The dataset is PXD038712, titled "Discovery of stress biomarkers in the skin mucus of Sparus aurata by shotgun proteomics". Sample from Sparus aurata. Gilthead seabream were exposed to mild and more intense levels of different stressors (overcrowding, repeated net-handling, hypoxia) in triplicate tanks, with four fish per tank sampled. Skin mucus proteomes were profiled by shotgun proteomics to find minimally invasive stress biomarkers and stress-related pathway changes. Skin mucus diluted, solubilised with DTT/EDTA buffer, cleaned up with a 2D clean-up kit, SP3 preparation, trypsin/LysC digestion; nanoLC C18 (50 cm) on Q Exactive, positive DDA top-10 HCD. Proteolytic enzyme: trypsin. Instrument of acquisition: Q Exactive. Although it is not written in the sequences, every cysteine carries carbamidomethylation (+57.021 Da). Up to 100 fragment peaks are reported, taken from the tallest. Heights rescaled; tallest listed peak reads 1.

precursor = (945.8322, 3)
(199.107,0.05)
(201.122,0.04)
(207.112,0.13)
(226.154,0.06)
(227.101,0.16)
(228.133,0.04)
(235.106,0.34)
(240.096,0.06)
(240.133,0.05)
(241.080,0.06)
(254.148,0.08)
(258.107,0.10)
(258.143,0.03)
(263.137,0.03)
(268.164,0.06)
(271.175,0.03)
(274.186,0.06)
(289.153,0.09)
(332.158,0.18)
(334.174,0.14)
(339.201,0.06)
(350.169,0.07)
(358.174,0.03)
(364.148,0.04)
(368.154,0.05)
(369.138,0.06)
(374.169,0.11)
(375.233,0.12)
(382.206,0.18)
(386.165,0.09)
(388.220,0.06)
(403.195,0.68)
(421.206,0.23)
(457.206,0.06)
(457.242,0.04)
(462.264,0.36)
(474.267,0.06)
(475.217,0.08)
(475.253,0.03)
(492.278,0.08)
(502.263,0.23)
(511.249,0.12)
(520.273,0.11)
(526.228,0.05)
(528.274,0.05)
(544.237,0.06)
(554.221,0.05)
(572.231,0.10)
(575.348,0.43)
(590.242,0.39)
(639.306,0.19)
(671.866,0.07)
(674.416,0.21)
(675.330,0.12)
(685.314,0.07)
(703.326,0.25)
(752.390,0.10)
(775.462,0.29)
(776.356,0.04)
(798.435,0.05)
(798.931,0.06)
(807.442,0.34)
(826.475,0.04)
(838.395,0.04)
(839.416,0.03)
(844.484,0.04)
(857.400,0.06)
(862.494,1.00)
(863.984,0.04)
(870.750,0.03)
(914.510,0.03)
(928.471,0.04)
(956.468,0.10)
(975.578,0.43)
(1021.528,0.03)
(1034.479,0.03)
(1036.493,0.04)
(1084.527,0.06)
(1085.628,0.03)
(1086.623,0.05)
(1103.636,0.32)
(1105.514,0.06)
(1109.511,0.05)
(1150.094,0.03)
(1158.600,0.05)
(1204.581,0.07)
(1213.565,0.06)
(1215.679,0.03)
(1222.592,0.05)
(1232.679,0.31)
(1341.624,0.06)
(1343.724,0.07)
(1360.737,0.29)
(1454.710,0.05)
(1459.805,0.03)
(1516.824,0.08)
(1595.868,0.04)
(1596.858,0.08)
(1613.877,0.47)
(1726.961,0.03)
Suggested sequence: YAVSVPEFTDLPGVQEQLSTVLSTVR, near certain, 99%
Modified residues: none | Calculated monoisotopic mass: 2834.4702 Da | Mass error: +1.6 ppm | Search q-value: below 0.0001 | Protein: Collagen type VI alpha 3 chain (COL6A3, A0A671VCD1) | Position in protein: 193-218 | Order not shown by the fragments: Y1-A2, P6-D10, V25-R26
Peaks accounted for:
862.49 → y8
403.20 → b4-H2O
1613.88 → y15
975.58 → y9
575.35 → y5
590.24 → int(PEFTD)
462.26 → y4
807.44 → y15 2+
235.11 → b2
1103.64 → y10
1232.68 → y11
1360.74 → y12
775.46 → y7
703.33 → int(PEFTDL)
421.21 → b4
502.26 → b5-H2O
674.42 → y6
639.31 → int(PGVQEQ)
382.21 → int(PGVQ)
227.10 → int(PE)
334.17 → b3
207.11 → a2
511.25 → int(PGVQE)
375.23 → y3
374.17 → int(PEF)
520.27 → b5
258.11 → int(QE)
386.17 → int(QEQ)
475.22 → int(PEFT)
492.28 → a5
1596.86 → y15-NH3
254.15 → int(PGV)
1516.82 → y14
1204.58 → b11-H2O
671.87 → y12-H2O 2+
240.10 → int(QE-H2O)
268.16 → int(LPG)
274.19 → y2
798.93 → y15-NH3 2+
240.13 → int(AVS-H2O)
1109.51 → b10
798.44 → y15-H2O 2+
1158.60 → y21 2+
368.15 → int(QEQ-H2O)
199.11 → int(PE-CO)
1222.59 → b11
1595.87 → y15-H2O
201.12 → int(LS)
863.98 → y16 2+
364.15 → int(FTD)
844.48 → y8-H2O
228.13 → int(VQ)
258.14 → int(AVS)
1459.81 → y13
1150.09 → y21-NH3 2+
1085.63 → y10-H2O
1726.96 → y16